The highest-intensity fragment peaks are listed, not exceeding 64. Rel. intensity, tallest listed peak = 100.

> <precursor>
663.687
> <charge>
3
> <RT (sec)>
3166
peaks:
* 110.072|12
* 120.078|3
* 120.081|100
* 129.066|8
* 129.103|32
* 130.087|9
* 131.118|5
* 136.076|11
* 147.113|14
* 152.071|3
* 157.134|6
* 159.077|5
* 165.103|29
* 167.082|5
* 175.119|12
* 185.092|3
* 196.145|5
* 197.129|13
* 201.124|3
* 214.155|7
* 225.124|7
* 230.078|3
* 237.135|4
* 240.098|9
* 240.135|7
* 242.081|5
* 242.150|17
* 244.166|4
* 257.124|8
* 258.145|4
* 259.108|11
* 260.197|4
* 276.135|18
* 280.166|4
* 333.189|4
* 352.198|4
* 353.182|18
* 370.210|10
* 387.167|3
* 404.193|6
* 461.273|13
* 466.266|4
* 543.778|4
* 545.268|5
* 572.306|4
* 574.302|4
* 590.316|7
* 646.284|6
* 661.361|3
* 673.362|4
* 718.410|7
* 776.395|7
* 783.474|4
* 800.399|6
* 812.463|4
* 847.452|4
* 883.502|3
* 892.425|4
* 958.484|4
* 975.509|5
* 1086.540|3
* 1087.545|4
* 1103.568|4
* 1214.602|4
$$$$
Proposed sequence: FQQLQLQQQEKESNLK (99%)
PTMs: none
Chemical formula: C86H141N25O29
Calculated mass: 1988.0327 Da
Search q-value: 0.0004
From protein: Microtubule-actin cross-linking factor 1, isoforms 1/2/3/4 (Macf1, Q9QXZ0)
Organism: Mus musculus
Observed mass: 1988.039 Da
Residues the ladder does not order: F1-Q2, L4-Q7, S13-N14
Labelled peaks: 120.081 (Imm-F), 129.103 (y_1-H2O), 130.087 (y_1-NH3), 147.113 (y_1), 214.155 (QL-CO internal), 240.135 (EK-H2O internal), 242.150 (QL internal), 257.124 (QQ internal), 258.145 (EK internal), 259.108 (b_2-NH3), 260.197 (y_2), 276.135 (b_2), 370.210 (QQL internal), 387.167 (b_3-NH3), 404.193 (b_3), 461.273 (y_4), 543.778 (y_9-NH3 2+), 572.306 (y_5-H2O), 590.316 (y_5), 718.410 (y_6), 847.452 (y_7), 958.484 (y_8-NH3), 975.509 (y_8), 1086.540 (y_9-NH3), 1087.545 (y_9-NH3 iso1), 1103.568 (y_9), 1214.602 (y_10-NH3)

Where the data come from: Sample organism: Mus musculus. Conditions of this sample: strain: C57BL/6J; material: isolated lung alveolar type 2 cells; genotype: wild type (WT/CreERT). Protease: trypsin. Fragmentation: HCD; instrument: Q Exactive HF.